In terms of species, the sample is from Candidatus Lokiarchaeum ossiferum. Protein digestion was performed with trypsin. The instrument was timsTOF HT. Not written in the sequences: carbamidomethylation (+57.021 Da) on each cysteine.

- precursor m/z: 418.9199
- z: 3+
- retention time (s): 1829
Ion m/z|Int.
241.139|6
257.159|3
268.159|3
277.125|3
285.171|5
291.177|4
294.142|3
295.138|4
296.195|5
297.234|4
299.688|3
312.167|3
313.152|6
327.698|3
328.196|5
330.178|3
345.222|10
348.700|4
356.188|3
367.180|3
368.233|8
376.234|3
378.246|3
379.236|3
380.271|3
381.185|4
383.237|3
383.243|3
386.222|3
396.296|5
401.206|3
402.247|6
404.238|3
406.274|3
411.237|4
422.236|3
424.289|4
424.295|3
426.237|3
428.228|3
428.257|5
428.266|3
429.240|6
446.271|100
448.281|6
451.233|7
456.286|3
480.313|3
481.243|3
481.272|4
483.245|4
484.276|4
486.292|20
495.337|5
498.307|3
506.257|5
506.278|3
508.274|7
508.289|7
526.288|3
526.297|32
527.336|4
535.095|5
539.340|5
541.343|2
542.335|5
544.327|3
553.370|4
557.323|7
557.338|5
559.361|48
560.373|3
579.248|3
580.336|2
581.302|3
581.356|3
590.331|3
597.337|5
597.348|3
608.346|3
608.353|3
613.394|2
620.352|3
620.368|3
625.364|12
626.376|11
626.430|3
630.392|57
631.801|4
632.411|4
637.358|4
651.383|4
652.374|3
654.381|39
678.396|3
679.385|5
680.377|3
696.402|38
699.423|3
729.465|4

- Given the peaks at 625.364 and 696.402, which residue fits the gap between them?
  Gap: 71.038 | Match: alanine (A) | Residue mass: 71.037

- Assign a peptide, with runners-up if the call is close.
  SNKPVVAITAVR, 0.99

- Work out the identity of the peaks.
  446.271: y(4)
630.392: y(6)
559.361: y(5)
696.402: b(7)
526.297: b(5)
625.364: b(6)
345.222: y(3)
508.289: b(5)-H2O
313.152: b(3)-NH3
429.240: y(4)-NH3
428.257: y(4)-H2O
679.385: b(7)-NH3
328.196: y(3)-NH3
542.335: y(5)-NH3
296.195: internal-PVV
348.700: b(7) 2+
729.465: y(7)
527.336: y(10) 2+
424.289: internal-KPVV
678.396: b(7)-H2O
257.159: y(2)-NH3
480.313: internal-PVVAI
608.346: b(6)-NH3
312.167: b(3)-H2O
330.178: b(3)
541.343: y(5)-H2O